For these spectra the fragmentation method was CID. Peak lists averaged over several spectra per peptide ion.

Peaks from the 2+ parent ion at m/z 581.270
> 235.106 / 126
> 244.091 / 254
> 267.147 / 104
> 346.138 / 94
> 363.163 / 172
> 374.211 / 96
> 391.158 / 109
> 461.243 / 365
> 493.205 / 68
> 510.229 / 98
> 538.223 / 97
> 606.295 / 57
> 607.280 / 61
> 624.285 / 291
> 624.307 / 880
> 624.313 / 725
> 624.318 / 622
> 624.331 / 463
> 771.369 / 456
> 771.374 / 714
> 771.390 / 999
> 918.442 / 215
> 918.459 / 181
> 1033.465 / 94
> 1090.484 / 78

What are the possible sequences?
  AGDFFYSAQR	almost certain, 99%

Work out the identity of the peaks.
b3 = 244.091 | a4 = 363.163 | y3 = 374.211 | b4 = 391.158 | y4 = 461.243 | a5 = 510.229 | b5 = 538.223 | y5-H2O = 606.295 | y5-NH3 = 607.280 | y5 = 624.307 | y6 = 771.374 | y7 = 918.442 | y8 = 1033.465 | y9 = 1090.484

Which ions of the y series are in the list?
y3, y4, y5, y6, y7, y8 and y9.

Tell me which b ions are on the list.
b3, b4 and b5.

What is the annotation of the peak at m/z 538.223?
The identity of the m/z 538.223 peak is b5: the first 5 residues (AGDFF), charge 1+.